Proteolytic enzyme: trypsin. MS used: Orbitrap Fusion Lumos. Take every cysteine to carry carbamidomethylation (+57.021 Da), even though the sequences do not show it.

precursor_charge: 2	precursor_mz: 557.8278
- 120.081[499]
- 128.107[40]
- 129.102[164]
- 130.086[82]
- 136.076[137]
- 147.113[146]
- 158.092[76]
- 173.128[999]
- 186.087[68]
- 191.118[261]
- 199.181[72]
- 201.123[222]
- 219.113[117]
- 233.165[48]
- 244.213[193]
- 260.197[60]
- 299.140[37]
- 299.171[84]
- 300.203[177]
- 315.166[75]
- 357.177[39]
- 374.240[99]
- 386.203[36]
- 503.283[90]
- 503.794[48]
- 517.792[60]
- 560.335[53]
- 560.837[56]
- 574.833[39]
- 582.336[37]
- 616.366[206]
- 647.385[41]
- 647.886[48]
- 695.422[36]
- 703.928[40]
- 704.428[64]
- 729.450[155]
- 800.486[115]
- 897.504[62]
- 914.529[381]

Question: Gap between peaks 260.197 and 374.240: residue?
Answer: The gap amounts to 114.043; the matching residue is asparagine (N) at residue mass 114.043.

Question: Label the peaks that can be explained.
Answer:
y1 +K: 147.113
y2 +L: 260.197
y3 +N: 374.240
y4 +E: 503.283
y5 +L: 616.366
y6 +L: 729.450
y7 +A: 800.486
y8 +N: 914.529
b2 +TV: 201.123
b3 +N: 315.166
b4 +A: 386.203
y1-H2O: 129.102
y1-NH3: 130.086
y8-NH3: 897.504
a2: 173.128
NA-CO internal: 158.092
NA internal: 186.087
NAL internal: 299.171
LEN internal: 357.177

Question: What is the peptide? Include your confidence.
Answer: TVNALLENLK 0.99

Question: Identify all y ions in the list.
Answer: y1, y2, y3, y4, y5, y6, y7 and y8.

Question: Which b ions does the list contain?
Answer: b2, b3 and b4.

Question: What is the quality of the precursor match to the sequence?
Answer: The m/z should be 557.8270 in theory, so the error is +1.5 ppm.